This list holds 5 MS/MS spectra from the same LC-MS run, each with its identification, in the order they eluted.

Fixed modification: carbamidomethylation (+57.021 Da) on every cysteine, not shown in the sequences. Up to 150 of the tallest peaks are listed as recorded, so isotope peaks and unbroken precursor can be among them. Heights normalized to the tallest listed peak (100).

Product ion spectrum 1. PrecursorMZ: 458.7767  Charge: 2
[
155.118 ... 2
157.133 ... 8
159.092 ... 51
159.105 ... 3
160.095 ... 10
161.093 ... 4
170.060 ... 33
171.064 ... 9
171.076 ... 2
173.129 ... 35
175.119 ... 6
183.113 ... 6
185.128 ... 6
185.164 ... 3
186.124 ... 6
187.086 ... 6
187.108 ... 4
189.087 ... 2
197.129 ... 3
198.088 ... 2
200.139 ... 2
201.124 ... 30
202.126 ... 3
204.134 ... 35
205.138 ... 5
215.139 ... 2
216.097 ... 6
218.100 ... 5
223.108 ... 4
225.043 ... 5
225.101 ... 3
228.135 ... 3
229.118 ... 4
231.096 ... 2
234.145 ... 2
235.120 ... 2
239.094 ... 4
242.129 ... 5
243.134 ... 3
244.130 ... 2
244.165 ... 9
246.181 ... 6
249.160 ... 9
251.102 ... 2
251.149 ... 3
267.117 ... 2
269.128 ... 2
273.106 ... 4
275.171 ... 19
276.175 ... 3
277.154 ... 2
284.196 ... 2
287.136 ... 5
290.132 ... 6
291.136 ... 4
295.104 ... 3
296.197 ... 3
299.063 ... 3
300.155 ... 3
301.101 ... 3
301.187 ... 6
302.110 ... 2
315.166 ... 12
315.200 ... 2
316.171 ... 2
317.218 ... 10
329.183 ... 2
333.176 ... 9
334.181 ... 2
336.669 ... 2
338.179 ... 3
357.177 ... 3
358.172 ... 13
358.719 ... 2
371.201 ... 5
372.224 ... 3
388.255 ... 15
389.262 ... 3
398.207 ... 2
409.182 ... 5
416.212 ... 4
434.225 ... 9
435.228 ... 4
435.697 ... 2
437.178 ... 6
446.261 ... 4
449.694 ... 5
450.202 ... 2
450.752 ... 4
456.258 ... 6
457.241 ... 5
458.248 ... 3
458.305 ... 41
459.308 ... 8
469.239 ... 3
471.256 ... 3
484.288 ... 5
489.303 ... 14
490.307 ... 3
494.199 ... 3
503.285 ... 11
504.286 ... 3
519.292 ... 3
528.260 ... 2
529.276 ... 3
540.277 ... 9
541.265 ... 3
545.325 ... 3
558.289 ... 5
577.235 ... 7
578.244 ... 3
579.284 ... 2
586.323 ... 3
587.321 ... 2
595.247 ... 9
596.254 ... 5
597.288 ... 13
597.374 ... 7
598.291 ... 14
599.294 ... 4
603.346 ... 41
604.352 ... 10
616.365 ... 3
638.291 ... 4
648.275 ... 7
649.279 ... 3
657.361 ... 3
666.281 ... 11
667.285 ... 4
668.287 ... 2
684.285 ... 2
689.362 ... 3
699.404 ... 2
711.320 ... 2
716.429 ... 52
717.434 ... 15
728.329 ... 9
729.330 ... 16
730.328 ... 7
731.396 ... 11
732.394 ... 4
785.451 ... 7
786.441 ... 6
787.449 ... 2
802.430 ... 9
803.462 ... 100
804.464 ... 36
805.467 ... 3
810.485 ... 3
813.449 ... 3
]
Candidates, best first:
- ISINTAAVK (0.99)
Explained intensity: 39%
Protein match: Imidazole glycerol phosphate synthase subunit HisF (hisF, O66567)
Fragment assignments: 803.462 y8, 716.429 y7, 603.346 y6, 804.464 y8 13C, 173.129 a2, 201.124 b2, 388.255 y4, 717.434 y7 13C, 489.303 y5, 358.172 int(NTAA), 315.166 int(SIN), 604.352 y6 13C, 317.218 y3, 785.451 y8-H2O, 246.181 y2, 786.441 y8-NH3, 183.113 b2-H2O, 287.136 int(NTA), 416.212 int(SINT), 805.467 y8 13C2, 202.126 b2 13C, 490.307 y5 13C, 586.323 y6-NH3, 296.197 b3-H2O, 389.262 y4 13C, 358.719 y7²⁺, 329.183 int(INT), 787.449 y8-NH3 13C, 316.171 int(SIN) 13C, 699.404 y7-NH3, 587.321 y6-NH3 13C, 244.130 int(TAA)
Probable second peptide in the scan: WMYTEGK/2 at m/z 457.71, with 204.134 y2, 333.176 y3, 434.225 y4, 597.288 y5, 728.329 y6

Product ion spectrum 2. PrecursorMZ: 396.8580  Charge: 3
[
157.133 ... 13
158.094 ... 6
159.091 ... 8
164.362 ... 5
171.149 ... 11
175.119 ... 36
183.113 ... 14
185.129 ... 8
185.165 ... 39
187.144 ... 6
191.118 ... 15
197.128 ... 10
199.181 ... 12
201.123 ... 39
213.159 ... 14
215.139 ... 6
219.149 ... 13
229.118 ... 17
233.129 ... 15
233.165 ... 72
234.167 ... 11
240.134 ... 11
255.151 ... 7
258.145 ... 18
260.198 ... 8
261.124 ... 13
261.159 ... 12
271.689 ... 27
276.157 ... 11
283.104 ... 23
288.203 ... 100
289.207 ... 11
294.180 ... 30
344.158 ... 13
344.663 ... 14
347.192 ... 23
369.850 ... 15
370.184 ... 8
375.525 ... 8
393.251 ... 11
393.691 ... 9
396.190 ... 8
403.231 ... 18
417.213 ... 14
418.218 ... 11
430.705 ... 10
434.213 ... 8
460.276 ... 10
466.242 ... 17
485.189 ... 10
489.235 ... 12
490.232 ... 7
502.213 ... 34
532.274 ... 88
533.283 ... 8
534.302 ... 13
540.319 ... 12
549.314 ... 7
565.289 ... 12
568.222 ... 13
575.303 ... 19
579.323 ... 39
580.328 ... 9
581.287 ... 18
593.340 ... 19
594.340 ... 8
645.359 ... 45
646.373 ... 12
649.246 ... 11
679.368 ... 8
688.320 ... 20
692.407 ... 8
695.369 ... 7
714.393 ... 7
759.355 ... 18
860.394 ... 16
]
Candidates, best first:
- KEEDM[+15.9949]FVFK (0.90)
Explained intensity: 12%
Protein match: Cytochrome c peroxidase (cpx, O66533)
Fragment assignments: 502.213 b4, 294.180 y2, 258.145 b2, 540.319 y4, 240.134 b2-H2O, 393.251 y3, 649.246 b5, 485.189 b4-NH3, 197.128 y3²⁺, 375.525 precursor-CH4SO³⁺

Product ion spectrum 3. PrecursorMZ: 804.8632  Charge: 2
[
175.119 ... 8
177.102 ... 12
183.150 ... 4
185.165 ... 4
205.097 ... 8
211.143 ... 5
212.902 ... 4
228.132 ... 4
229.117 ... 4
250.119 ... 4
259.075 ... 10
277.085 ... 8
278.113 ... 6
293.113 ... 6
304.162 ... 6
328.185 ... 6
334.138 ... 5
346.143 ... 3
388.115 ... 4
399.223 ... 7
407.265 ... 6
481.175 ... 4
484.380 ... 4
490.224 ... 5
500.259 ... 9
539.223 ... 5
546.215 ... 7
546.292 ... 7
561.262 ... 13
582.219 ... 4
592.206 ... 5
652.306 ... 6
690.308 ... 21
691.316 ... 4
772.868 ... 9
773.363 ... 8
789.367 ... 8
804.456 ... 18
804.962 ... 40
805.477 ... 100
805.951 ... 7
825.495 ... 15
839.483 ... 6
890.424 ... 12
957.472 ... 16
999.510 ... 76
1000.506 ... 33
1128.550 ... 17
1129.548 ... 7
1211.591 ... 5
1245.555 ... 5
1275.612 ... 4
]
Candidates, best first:
- GFEM[+15.9949]EPIVEAGEER (0.99)
Explained intensity: 50%
Protein match: DNA-directed RNA polymerase subunit beta' (rpoC, O67763)
Fragment assignments: 999.510 y9, 1000.506 y9 13C, 690.308 y6, 1128.550 y10, 561.262 y5, 177.102 a2, 259.075 int(EM[+15.9949]-H2O), 772.868 precursor-CH4SO²⁺, 500.259 y9²⁺, 773.363 precursor-CH4SO²⁺ 13C, 175.119 y1, 789.367 y7, 205.097 b2, 277.085 int(EM[+15.9949]), 1129.548 y10 13C, 546.215 b5-CH4SO, 304.162 y2, 490.224 y4, 211.143 int(PI), 334.138 b3, 1211.591 y11-CH4SO, 592.206 b5-H2O, 481.175 b4, 691.316 y6 13C, 229.117 int(VE), 183.150 int(PI-CO)

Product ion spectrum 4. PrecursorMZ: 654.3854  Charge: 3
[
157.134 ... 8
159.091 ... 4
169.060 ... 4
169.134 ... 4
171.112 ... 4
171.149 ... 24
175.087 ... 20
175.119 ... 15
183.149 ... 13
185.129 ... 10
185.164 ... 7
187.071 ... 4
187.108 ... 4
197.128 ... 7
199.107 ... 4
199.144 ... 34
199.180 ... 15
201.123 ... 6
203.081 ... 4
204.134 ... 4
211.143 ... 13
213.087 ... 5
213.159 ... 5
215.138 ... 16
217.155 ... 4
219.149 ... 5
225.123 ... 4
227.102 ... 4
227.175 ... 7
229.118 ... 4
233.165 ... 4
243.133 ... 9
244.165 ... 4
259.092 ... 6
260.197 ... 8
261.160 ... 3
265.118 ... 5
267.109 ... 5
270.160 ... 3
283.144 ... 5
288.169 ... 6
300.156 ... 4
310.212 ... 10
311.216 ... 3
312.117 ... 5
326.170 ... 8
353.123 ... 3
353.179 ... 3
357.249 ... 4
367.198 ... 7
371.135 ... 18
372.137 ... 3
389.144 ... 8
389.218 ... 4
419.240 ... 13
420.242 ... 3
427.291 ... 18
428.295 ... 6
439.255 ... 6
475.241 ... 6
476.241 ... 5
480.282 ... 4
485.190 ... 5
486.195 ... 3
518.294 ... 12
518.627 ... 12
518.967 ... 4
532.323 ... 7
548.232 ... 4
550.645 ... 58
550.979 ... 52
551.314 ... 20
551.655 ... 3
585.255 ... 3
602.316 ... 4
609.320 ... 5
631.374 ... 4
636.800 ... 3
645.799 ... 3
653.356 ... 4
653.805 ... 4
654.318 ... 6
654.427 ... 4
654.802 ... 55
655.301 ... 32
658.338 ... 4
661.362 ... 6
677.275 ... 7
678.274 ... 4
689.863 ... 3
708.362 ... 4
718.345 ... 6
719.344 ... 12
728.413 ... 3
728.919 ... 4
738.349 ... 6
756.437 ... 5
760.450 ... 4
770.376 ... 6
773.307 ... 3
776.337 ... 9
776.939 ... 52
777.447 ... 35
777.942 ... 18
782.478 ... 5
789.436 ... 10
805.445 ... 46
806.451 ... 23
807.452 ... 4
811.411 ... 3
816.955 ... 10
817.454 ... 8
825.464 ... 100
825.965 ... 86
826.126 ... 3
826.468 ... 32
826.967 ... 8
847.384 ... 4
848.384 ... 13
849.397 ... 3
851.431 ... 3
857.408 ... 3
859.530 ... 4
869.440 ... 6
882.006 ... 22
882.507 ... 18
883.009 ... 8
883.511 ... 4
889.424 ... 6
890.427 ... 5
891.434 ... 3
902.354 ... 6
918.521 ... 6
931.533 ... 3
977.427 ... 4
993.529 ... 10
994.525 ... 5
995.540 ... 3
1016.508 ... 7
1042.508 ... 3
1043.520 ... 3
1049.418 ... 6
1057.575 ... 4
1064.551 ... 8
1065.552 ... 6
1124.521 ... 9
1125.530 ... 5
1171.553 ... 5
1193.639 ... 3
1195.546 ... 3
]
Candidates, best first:
- VVIPPIERPLSETLIER (0.90)
Explained intensity: 42%
Protein match: sulfiredoxin (aq_499, O66789)
Fragment assignments: 825.464 y14²⁺, 825.965 y14²⁺ 13C, 550.645 y14³⁺, 776.939 y13²⁺, 550.979 y14³⁺ 13C, 777.447 y13²⁺ 13C, 199.144 b2, 826.468 y14²⁺ 13C2, 171.149 a2, 882.006 y15²⁺, 551.314 y14³⁺ 13C2, 882.507 y15²⁺ 13C, 777.942 y13²⁺ 13C2, 175.119 y1, 310.212 int(VIP), 816.955 y14-NH3²⁺, 883.009 y15²⁺ 13C2, 826.967 y14²⁺ 13C3, 817.454 y14-NH3²⁺ 13C, 883.511 y15²⁺ 13C3, 631.374 y5, 728.919 y12²⁺ 13C, 728.413 y12²⁺, 311.216 int(VIP) 13C, 931.533 y16²⁺

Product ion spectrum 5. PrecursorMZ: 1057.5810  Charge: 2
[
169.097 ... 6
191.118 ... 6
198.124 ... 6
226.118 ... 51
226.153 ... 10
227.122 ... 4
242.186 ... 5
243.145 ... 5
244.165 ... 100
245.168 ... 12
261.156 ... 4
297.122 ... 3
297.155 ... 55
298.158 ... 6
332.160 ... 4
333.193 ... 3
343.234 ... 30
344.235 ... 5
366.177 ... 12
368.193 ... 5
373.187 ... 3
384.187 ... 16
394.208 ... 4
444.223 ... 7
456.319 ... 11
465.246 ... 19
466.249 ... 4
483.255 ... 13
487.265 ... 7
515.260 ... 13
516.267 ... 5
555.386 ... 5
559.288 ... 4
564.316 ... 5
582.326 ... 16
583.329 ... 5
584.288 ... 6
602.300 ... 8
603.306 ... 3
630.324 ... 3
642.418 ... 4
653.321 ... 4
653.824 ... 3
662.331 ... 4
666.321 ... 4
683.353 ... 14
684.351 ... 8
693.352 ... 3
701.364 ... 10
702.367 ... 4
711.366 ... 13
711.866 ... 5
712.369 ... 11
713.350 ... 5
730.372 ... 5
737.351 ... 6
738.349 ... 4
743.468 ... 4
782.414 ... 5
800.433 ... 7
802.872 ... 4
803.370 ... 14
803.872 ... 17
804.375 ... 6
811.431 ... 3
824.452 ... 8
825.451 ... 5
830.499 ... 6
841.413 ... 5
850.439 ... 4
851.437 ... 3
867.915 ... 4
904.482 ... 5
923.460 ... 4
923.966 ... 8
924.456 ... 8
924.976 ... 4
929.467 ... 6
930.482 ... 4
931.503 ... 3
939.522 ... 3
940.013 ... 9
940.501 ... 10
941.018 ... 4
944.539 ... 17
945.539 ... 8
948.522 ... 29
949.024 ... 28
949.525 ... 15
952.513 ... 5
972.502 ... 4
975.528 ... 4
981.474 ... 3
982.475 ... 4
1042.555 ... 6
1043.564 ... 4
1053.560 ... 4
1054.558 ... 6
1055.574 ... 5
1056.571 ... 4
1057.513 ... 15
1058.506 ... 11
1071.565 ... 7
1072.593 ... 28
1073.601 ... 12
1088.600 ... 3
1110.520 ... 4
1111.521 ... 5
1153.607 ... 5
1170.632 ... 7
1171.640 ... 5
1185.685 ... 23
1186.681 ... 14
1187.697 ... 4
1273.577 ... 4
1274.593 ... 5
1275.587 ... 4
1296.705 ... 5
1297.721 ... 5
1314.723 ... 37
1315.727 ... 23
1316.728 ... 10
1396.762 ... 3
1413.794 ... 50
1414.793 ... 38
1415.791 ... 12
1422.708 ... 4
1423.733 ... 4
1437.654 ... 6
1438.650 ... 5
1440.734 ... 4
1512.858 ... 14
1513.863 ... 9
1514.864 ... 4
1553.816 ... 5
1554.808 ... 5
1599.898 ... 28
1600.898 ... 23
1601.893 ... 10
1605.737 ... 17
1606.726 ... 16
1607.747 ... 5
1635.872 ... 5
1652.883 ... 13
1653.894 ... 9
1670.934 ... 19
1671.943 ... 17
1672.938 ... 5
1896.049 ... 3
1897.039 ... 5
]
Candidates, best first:
- AFPQASVVELQNSTSVIVPK (0.99)
Explained intensity: 66%
Protein match: NADH-quinone oxidoreductase subunit C/D 1 (nuoC1, O66826)
Fragment assignments: 244.165 y2, 297.155 int(PQA), 226.118 int(PQ), 1413.794 y13, 1414.793 y13 13C, 1314.723 y12, 343.234 y3, 948.522 y18²⁺, 949.024 y18²⁺ 13C, 1599.898 y15, 1072.593 y10, 1315.727 y12 13C, 1600.898 y15 13C, 1185.685 y11, 1670.934 y16, 1671.943 y16 13C, 944.539 y9, 384.187 int(PQAS), 582.326 int(PQASVV), 949.525 y18²⁺ 13C2, 1186.681 y11 13C, 1512.858 y14, 683.353 b7-H2O, 515.260 b5, 483.255 int(PQASV), 245.168 y2 13C, 1415.791 y13 13C2, 1073.601 y10 13C, 456.319 y4, 226.153 y2-H2O, 1601.893 y15 13C2, 701.364 b7, 1316.728 y12 13C2, 940.013 y18-NH3²⁺, 1513.863 y14 13C, 602.300 b6, 684.351 b7-H2O 13C, 945.539 y9 13C, 444.223 b4, 487.265 a5, 800.433 b8, 298.158 int(PQA) 13C, 830.499 y8, 198.124 int(PQ-CO), 1042.555 b10, 584.288 b6-H2O, 191.118 a2, 929.467 b9, 583.329 int(PQASVV) 13C, 1672.938 y16 13C2, 782.414 b8-H2O, 516.267 b5 13C, 555.386 y5, 344.235 y3 13C, 1296.705 y12-H2O, 1897.039 y18 13C, 227.122 int(PQ) 13C, 642.418 y6, 743.468 y7, 702.367 b7 13C, 1043.564 b10 13C, 1514.864 y14 13C2, 1396.762 y13-NH3, 603.306 b6 13C, 373.187 int(FPQ), 939.522 y18-H2O²⁺, 1896.049 y18

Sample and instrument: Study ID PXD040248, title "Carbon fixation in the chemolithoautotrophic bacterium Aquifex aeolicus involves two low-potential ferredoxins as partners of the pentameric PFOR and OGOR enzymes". The material is from Aquifex aeolicus. Conditions of this sample: strain: VF5; material: cells; medium: SME mineral medium with thiosulfate under H2/CO2; time: late exponential phase; extract: total protein extract (5% SDS), S-Trap digestion. Peptides were produced with trypsin as the protease. The fragmentation method was HCD, and the measurements were made on Q Exactive.